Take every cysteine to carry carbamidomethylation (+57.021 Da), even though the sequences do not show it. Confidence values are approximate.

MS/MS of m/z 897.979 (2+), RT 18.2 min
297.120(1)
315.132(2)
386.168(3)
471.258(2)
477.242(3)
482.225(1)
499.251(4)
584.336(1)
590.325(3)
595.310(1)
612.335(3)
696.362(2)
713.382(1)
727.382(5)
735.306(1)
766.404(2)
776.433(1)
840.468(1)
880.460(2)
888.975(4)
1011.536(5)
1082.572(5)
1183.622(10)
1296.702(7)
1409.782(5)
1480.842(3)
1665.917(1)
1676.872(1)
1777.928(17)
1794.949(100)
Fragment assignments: {"297.120": "b3-H2O+", "315.132": "b3+", "386.168": "b4+", "471.258": "a5+", "477.242": "y4+", "482.225": "b5-NH3+", "499.251": "b5+", "584.336": "a6+", "590.325": "y5+", "595.310": "b6-NH3+", "612.335": "b6+", "696.362": "b7-NH3+", "713.382": "b7+", "727.382": "y6+", "766.404": "b8-H2O+", "776.433": "y15++", "840.468": "y7+", "880.460": "b9-H2O+", "888.975": "parent-H2O++", "1011.536": "y9+", "1082.572": "y10+", "1183.622": "y11+", "1296.702": "y12+", "1409.782": "y13+", "1665.917": "y16+", "1794.949": "parent+"}
Proposed sequence: ENAALLTANGLHLSQSR
Reliability: 0.99
Elemental formula: C75H127N25O26
Monoisotopic mass: 1793.9384 Da
Intensity explained: 89%
Bonds covered: 12 of 16
Precursor neutral mass: 1793.943 Da
Order not fixed by the main ion series: N9-G10, S14-R17

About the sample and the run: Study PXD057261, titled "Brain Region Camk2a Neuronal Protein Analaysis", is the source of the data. The sample was obtained from Mus musculus. Conditions of this sample: extract: BONCAT-labelled protein enrichment (DBCO beads). Digested with trypsin. MS instrument: timsTOF Pro.